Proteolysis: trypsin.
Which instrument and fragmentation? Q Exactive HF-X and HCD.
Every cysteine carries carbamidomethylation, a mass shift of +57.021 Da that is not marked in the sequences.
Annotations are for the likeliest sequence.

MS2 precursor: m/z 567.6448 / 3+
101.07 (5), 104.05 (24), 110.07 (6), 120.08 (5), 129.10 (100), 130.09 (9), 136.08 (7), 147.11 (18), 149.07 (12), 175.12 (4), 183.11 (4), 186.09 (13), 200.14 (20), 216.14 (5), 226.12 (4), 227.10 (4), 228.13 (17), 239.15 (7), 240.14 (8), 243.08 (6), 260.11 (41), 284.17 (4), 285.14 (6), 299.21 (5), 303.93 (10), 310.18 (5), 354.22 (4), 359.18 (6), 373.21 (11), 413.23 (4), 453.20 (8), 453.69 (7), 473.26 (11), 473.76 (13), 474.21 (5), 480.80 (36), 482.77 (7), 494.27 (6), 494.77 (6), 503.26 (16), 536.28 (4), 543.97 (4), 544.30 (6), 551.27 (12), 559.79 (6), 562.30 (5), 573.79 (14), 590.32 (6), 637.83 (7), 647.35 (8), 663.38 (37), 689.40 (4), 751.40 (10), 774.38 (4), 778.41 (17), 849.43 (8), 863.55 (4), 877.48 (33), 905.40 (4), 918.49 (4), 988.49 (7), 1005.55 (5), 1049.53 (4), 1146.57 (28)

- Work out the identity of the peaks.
  101.07 is Q immonium | 129.10 is y1-H2O | 130.09 is y1-NH3 | 136.08 is Y immonium | 147.11 is y1 | 183.11 is b2-NH3 | 200.14 is b2 | 299.21 is b3 | 373.21 is y3 | 573.79 is y10++ | 637.83 is y11++ | 751.40 is y13++ | 1146.57 is y10

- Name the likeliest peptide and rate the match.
  AKVQKPPTDVTYPEK, 99%

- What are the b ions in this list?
  b2 and b3.